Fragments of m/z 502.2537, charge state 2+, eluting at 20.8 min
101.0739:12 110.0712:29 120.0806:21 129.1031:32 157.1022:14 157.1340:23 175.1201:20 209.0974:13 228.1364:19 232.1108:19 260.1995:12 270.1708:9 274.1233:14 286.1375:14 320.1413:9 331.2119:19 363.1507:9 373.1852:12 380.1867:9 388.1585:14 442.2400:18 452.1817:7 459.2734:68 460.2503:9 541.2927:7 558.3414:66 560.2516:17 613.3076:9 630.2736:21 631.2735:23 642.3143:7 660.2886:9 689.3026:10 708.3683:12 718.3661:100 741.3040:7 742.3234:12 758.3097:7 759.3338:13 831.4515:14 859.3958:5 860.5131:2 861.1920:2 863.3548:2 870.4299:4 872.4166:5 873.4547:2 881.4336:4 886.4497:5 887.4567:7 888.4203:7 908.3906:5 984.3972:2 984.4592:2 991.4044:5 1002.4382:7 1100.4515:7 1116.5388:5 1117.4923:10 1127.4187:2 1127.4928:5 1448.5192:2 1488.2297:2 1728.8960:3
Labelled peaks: 175.12 [y1 +R] | 331.21 [y3 +VG] | 459.27 [y4 +Q] | 558.34 [y5 +V] | 718.37 [y6 +C(+57.02)] | 831.45 [y7 +L] | 286.14 [b3 +GDL] | 442.24 [y4-NH3]
Potential peptides:
1. GDLC(+57.02)VQVGR, 0.99
Modified residues: carbamidomethylation on C4 | Molecular formula: C40H70N14O14S | Monoisotopic mass: 1002.4917 Da | Precursor mass error: +1.2 ppm | Intensity explained: 37% | From protein: Nucleoside diphosphate kinase (NME1, G1U7U3) | Residues: 106-114 | Organism: Oryctolagus cuniculus | Precursor neutral mass: 1002.493 Da

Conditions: The sample was prepared from Oryctolagus cuniculus. Recorded for this sample: strain: paternal line R; material: seminal plasma; extract: 1D SDS-PAGE gel slices, in-gel trypsin digest. Proteins were cut into peptides with trypsin. The instrument in this experiment was TripleTOF 5600.